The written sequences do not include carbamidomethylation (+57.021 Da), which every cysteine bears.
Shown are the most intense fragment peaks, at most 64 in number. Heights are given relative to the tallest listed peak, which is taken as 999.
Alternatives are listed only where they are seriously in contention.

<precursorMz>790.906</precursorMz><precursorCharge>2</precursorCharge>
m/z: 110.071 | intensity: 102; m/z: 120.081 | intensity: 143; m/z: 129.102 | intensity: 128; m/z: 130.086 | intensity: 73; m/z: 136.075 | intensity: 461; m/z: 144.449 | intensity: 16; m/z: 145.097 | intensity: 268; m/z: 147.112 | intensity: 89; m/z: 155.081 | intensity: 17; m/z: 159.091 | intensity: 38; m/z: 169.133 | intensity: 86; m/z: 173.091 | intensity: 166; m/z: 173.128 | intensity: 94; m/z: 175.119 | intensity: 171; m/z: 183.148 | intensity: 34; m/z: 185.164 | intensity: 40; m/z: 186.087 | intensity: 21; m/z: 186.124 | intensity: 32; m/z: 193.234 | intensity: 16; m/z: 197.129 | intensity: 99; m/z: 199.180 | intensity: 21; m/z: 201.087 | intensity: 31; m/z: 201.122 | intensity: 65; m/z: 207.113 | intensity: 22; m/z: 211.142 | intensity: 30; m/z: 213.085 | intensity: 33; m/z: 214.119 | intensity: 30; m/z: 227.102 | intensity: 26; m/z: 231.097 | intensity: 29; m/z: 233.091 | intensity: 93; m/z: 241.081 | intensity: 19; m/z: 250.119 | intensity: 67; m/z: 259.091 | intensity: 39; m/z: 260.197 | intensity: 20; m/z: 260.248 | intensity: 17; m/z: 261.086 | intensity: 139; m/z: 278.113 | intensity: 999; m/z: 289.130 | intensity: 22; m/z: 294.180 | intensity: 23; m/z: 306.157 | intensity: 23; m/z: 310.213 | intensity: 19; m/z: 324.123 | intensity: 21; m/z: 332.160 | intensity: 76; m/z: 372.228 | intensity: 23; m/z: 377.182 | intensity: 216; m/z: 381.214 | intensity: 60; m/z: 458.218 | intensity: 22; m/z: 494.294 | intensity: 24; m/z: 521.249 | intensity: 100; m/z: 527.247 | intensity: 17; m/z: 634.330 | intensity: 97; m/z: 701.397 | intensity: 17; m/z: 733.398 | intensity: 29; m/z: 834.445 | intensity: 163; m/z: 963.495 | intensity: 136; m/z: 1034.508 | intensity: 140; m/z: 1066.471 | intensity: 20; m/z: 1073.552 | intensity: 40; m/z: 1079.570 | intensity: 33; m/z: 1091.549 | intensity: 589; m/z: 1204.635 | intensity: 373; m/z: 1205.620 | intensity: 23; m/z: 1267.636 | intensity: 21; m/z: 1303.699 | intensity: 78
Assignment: YNVLGAETVISQMR, probability 99%
Mods: none; Formula: C68H113N19O22S; Calculated mass: 1579.8028 Da; Matched intensity: 68%; Bond coverage: 10 of 13; Neutral mass: 1579.797 Da; Order not fixed by the main ion series: Y1-N2, G5-A6, S11-Q12
Ion assignments: y1+ (175.119); y2+ (306.157); y4+ (521.249); y5+ (634.330); y6+ (733.398); y7+ (834.445); y8+ (963.495); y10+ (1091.549); y11+ (1204.635); y12+ (1303.699); b2+ (278.113); b3+ (377.182); y2-NH3+ (289.130); y10-H2O+ (1073.552); b2-NH3+ (261.086); a2+ (250.119); internal AE-CO (173.091); internal TV-CO (173.128); internal NV-CO (186.124); internal AE (201.087); internal TV (201.122); internal ET-H2O (213.085); internal NV (214.119); internal ET (231.097); Imm-Y (136.075)

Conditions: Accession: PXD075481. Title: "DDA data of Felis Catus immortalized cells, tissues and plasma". The sample analysed here came from Felis catus. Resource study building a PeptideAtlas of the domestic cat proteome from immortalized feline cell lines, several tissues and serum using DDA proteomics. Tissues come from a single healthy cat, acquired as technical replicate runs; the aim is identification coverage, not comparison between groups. Sample conditions: material: brain tissue; health: healthy. Digestion: trypsin. Instrument = Q Exactive HF; fragmentation = HCD.